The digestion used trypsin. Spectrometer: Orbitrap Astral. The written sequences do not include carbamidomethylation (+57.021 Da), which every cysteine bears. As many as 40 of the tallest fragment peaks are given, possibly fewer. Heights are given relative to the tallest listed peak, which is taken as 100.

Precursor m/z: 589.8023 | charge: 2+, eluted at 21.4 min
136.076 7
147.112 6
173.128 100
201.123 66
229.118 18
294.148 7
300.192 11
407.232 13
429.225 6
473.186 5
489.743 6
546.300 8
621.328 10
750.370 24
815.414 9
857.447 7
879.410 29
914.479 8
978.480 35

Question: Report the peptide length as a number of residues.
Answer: Number of residues: 10.

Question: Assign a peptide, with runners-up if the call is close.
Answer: SIVEEDVLM[Oxidation]K
Chance of being right: 99%
Lower-ranked matches: none in contention

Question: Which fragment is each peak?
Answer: 147.112 is y1, 173.128 is a2, 201.123 is b2, 229.118 is int. VE, 294.148 is y2, 300.192 is b3, 407.232 is y3, 473.186 is int. VEED, 489.743 is y8 2+, 621.328 is y5, 750.370 is y6, 815.414 is y7-CH4SO, 879.410 is y7, 914.479 is y8-CH4SO, 978.480 is y8

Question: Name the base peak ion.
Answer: The annotation at m/z 173.128 is a2, which stands for the first 2 residues (SI), charge 1+, minus CO.

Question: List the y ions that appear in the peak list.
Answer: y1, y2, y3, y5, y6, y7 and y8.